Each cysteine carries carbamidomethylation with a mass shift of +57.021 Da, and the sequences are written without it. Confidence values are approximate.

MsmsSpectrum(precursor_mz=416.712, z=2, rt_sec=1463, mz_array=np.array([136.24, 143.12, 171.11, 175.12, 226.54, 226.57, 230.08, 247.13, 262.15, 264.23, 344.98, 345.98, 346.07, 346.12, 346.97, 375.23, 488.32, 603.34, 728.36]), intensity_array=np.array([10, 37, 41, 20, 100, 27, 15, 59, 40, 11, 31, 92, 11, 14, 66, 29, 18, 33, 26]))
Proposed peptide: NDDLISR, almost certain, 99%
Intensity explained: 23%; Neutral mass: 831.409 Da; Order taken from the database: N1-D2
Fragment annotation: y1 = 175.12, y2 = 262.15, y3 = 375.23, y4 = 488.32, y5 = 603.34, b2 = 230.08

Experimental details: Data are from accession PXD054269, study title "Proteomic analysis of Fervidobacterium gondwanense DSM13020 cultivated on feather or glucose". Taxon: Fervidobacterium gondwanense DSM 13020. Proteins extracted by bead-beating, short SDS-PAGE migration, single band excised, cysteine alkylation, trypsin digestion; peptides analysed on Orbitrap Exploris 480 in data-dependent mode; spectral counting quantification. Sample details: strain: DSM 13020; genome: CP126501. Proteolytic enzyme: trypsin. The experiment used Orbitrap Exploris 480 as its mass spectrometer.